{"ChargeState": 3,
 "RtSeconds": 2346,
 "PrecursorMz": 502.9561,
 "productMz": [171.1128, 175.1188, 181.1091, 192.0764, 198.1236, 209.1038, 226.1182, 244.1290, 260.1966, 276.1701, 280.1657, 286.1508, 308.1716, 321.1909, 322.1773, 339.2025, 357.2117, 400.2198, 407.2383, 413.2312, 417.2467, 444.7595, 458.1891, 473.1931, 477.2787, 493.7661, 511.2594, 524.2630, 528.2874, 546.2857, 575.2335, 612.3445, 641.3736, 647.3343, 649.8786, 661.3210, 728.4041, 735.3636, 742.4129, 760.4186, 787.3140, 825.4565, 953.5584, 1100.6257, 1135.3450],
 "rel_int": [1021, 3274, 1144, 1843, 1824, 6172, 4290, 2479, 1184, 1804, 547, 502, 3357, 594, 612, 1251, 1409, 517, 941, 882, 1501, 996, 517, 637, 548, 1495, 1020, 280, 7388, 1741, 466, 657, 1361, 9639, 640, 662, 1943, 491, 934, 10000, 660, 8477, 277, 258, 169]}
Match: AHVVFKPSLPQQR
Estimated confidence: high, 99%
Chemical formula: C69H111N21O17; Theoretical neutral mass: 1505.8467 Da; Precursor mass error: -0.1 ppm; Share of listed intensity explained: 54%; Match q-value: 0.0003; Protein: Inter-alpha-trypsin inhibitor heavy chain H2 (LOC106576198, A0A1S3N022)
Ion assignments: 175.1188 y1 | 181.1091 a2 | 198.1236 internal PQ-CO | 209.1038 b2 | 226.1182 internal PQ | 276.1701 internal FK | 286.1508 y2-NH3 | 308.1716 b3 | 321.1909 y5 2+ | 339.2025 internal LPQ | 407.2383 b4 | 413.2312 y7 2+ | 477.2787 y8 2+ | 511.2594 y4-NH3 | 528.2874 y4 | 641.3736 y5 | 649.8786 y11 2+ | 728.4041 y6 | 825.4565 y7 | 953.5584 y8 | 1100.6257 y9

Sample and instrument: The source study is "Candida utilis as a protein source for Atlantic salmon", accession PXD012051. The sample under study is from Salmo salar. Conditions of this sample: material: blood plasma. The protease here was trypsin. MS used: Q Exactive.